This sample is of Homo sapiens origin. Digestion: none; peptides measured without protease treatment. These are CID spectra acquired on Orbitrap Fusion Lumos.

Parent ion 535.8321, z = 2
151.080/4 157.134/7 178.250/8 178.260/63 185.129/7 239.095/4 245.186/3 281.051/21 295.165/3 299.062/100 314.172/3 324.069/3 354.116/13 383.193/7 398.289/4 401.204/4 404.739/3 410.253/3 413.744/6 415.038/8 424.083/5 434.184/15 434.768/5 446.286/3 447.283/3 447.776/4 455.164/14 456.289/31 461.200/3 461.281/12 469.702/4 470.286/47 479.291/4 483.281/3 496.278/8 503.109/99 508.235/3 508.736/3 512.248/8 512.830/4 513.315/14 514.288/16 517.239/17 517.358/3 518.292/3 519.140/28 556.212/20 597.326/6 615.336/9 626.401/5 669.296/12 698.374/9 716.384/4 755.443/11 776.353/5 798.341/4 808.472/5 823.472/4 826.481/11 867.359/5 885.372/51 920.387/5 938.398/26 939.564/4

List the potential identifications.
* RLKDLEALL (98%)

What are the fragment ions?
245.186 [y2], 398.289 [b3], 404.739 [b7-H2O(2+)], 413.744 [b7(2+)], 461.281 [b8-H2O(2+)], 470.286 [b8(2+)], 513.315 [b4], 626.401 [b5], 755.443 [b6], 808.472 [b7-H2O], 826.481 [b7], 939.564 [b8]

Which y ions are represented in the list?
y2.

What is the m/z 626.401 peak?
The m/z 626.401 peak is b5, meaning the first 5 residues (RLKDL), charge 1+.

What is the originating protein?
Prelamin-A/C (LMNA, P02545), residues 133 to 141.

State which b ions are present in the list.
b3, b4, b5, b6, b7 and b8.